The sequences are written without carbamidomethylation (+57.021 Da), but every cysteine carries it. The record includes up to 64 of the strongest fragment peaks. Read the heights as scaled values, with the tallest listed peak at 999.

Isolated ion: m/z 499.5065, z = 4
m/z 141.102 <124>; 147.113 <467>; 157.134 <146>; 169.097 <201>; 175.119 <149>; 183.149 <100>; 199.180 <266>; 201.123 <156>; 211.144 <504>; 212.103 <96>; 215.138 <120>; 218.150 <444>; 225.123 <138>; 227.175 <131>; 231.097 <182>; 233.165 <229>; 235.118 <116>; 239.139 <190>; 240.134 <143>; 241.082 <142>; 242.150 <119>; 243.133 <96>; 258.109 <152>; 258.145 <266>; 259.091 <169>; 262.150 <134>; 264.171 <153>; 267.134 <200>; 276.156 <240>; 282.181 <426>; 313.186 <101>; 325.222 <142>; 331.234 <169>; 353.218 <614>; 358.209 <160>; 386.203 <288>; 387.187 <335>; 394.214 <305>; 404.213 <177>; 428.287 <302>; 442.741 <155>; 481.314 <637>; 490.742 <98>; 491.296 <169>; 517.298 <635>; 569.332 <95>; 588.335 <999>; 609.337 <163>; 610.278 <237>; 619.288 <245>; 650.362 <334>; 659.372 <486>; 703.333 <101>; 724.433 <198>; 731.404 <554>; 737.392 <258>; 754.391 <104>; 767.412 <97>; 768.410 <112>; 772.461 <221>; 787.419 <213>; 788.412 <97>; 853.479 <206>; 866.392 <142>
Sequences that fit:
- EELGHKELEGDVAALQEK, probability 0.90
Mass error: +0.6 ppm; Cleavages seen: 8 of 17; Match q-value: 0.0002; Source protein: Myosin phosphatase Rho-interacting protein (Mprip, Q5SWZ5); Residues: 1926-1943; Measured neutral mass: 1993.997 Da; Residues whose order the peaks leave open: L3-D11
Peak assignments: 147.113 y1, 276.156 y2, 404.213 y3, 517.298 y4, 588.335 y5, 659.372 y6, 259.091 b2, 619.288 b11++, 258.145 y2-H2O, 386.203 y3-H2O, 387.187 y3-NH3, 241.082 b2-H2O, 610.278 b11-H2O++, 231.097 a2, 242.150 int VAA, 313.186 int ALQ

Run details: Derived from Mus musculus. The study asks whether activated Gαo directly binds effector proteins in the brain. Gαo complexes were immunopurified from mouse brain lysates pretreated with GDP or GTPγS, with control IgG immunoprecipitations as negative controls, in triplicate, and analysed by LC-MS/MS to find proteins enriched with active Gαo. Conditions of this sample: material: whole brain lysate immunoprecipitate; treatment: anti-Gαo IP, GDP; dose: 100 µM nucleotide; extract: gel plug in-gel tryptic digest. Digestion protease: trypsin. Run on Q Exactive Plus.